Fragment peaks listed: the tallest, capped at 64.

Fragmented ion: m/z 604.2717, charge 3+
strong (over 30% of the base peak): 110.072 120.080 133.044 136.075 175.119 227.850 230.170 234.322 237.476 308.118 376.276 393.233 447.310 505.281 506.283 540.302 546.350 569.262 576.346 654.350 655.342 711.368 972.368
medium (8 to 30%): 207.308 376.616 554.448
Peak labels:
569.262 → y4
230.170 → whole tag
110.072 → imm. H
175.119 → y1
393.233 → b1
540.302 → b2
133.044 → imm. C(cam)
120.080 → imm. F
136.075 → imm. Y
711.368 → b4
654.350 → b3
972.368 → y7
Candidates, best first:
- (+229.16)-YFNGQDC(+57.02)QPC(+57.02)HR [0.99]
PTMs: a TMT 6/10/11-plex tag on the N-terminus, carbamidomethylation on C7 and carbamidomethylation on C10
Formula: C73[13C]4H112N23[15N]O23S2
Calculated monoisotopic mass: 1809.7878 Da
Intensity explained: 57%
Bonds covered: 7 of 11
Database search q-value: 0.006
Source protein: Proprotein convertase subtilisin/kexin type 5 (PCSK5, Q92824)
Organism: Homo sapiens

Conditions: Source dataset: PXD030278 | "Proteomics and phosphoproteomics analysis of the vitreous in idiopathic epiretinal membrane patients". Taxon: Homo sapiens. Experimental condition: material: vitreous humor. The proteins had been digested by trypsin. Instrument = Orbitrap Exploris 480; fragmentation = HCD.